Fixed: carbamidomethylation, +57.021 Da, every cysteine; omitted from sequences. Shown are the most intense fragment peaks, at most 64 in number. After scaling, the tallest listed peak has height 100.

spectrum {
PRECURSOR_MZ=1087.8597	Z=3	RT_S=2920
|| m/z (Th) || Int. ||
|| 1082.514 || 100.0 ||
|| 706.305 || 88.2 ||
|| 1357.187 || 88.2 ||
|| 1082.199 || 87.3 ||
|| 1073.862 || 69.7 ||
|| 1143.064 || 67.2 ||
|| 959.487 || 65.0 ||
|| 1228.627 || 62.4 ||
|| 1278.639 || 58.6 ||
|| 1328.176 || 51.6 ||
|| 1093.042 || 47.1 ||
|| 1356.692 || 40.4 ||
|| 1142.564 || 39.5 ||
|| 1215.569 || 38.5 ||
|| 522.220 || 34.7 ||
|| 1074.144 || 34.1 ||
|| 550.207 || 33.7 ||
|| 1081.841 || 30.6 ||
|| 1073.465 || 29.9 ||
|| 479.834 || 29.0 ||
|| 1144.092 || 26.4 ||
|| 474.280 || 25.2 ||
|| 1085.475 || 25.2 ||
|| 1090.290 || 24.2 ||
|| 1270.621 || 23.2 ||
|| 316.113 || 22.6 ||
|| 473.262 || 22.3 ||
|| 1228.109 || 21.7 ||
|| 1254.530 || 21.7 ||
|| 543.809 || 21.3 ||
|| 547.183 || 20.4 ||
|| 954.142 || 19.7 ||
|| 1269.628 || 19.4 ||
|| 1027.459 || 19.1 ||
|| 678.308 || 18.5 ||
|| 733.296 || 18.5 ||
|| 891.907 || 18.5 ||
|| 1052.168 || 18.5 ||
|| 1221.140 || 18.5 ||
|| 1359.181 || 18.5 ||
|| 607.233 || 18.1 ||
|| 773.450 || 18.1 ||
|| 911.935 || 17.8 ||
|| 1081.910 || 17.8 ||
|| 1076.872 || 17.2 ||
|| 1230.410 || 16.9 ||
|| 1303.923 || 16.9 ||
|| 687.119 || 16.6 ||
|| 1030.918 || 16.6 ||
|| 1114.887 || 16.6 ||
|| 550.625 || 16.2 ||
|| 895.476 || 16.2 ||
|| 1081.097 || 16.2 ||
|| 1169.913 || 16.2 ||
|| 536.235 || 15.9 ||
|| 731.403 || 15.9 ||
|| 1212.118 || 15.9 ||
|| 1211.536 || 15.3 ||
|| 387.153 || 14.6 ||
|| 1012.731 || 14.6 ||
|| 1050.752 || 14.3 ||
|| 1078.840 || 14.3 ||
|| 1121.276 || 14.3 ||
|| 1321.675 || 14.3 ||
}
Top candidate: AAEDYGVTK[Carbamyl]TDMFQTVDLFEGKDLAAVQR, 40%
Fragment assignments: 543.809 [y10^2+] | 731.403 [y13^2+ +DLF] | 895.476 [y16^2+ +QTV] | 1142.564 [y20^2+] | 1228.109 [y21^2+ +K[Carbamyl]] | 1278.639 [y22^2+ +T] | 1328.176 [y23^2+ +V] | 1356.692 [y24^2+ +G] | 387.153 [b4] | 550.207 [b5 +Y] | 607.233 [b6 +G] | 706.305 [b7 +V] | 1269.628 [y22-H2O^2+] | 891.907 [b16-H2O^2+] | 522.220 [a5] | 678.308 [a7] | 1081.841 [prec-H2O^3+] | 1082.199 [prec-NH3^3+] | 316.113 [int. AED] | 1143.064 [y20^2+ isotope] | 1357.187 [y24^2+ isotope]

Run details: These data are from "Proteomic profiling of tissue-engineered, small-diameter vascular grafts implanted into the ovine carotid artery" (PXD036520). Taxonomy: Ovis aries. Digested with trypsin. The instrument was timsTOF Pro.